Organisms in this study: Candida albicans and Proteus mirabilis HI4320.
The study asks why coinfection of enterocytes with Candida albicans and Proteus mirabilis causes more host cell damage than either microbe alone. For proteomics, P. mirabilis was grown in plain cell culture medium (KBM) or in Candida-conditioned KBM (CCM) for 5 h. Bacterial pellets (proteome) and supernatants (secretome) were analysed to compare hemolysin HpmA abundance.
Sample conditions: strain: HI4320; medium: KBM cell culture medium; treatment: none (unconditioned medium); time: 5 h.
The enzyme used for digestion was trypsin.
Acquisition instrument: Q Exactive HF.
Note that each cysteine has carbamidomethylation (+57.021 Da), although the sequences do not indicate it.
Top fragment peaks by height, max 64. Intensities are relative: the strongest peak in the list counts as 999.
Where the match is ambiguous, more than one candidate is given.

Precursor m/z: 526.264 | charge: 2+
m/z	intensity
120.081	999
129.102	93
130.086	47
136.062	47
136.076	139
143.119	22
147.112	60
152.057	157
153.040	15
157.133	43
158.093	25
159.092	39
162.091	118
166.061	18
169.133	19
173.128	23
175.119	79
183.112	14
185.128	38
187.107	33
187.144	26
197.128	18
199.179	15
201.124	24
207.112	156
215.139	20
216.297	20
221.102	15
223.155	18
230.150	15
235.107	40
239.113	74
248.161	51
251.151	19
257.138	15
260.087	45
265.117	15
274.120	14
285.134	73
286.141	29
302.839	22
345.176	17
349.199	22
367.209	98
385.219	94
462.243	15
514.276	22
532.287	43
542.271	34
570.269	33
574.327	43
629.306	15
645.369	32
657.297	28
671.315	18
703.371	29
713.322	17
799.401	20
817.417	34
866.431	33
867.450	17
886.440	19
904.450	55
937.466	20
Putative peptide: FSGDLFHTK (firm, 99%)
Mods: none; Elemental formula: C49H70N12O14; Calculated mass: 1050.5134 Da; Explained intensity: 61%; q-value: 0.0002; Protein match: Serine--tRNA ligase (serS, B4EV93); Position in protein: 213-221; Precursor neutral mass: 1050.513 Da
Fragment matches: immonium F (120.08); y1-H2O (129.10); y1-NH3 (130.09); y1 (147.11); a2 (207.11); int HT-H2O (221.10); y2-H2O (230.15); b2 (235.11); int HT (239.11); y2 (248.16); int FH-CO (257.14); int SGD (260.09); b3-H2O (274.12); int FH (285.13); int GDL (286.14); y3-H2O (367.21); y3 (385.22); y4-H2O (514.28); y4 (532.29); y5 (645.37); y7-H2O (799.40); y7 (817.42); y8-H2O (886.44); y8 (904.45)